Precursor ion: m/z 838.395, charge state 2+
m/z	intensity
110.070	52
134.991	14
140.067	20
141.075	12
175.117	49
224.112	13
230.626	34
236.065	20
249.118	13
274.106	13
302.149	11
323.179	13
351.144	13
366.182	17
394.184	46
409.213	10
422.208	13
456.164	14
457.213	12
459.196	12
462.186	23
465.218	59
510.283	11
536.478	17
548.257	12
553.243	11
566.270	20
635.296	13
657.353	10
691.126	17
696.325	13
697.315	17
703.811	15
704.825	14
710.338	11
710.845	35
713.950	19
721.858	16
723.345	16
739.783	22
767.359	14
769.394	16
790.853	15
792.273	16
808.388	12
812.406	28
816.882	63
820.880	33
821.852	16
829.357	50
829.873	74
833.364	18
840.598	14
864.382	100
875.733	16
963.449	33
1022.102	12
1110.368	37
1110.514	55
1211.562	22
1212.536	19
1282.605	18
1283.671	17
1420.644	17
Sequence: (+43.01)-VNHATFVPENDAYR - 0.85 / something else - 0.15
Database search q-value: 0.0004
From protein: Large ribosomal subunit protein uL30 (rpl30P, I3R7N8)
Peak annotations: [(175.117, "y1 +R"), (409.213, "y3 +AY"), (864.382, "y7"), (963.449, "y8 +V"), (1110.514, "y9 +F"), (1211.562, "y10 +T"), (1282.605, "y11 +A"), (710.338, "y12++ +H"), (767.359, "y13++ +N"), (394.184, "b3 +(+43.01)-VNH"), (465.218, "b4 +A"), (566.270, "b5 +T"), (812.406, "b7 +FV"), (548.257, "b5-H2O"), (366.182, "a3"), (829.873, "parent-NH3++"), (110.070, "imm H")]

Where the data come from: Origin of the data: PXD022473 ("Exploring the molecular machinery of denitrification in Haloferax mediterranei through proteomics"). The sample originates from Haloferax mediterranei ATCC 33500. Sample details: strain: R-4 (ATCC 33500); material: membrane fraction (detergent micelles); genotype: wild type; treatment: anaerobic with 50 mM nitrate (denitrifying); time: 6 days anaerobic incubation; medium: 20% salt water with 0.5% yeast extract; extract: Triton X-100 solubilised membrane proteins; method: reversed-phase peptide LC, positive ESI QTOF, Auto MS/MS. The proteins were cleaved with trypsin. Fragmentation used: CID.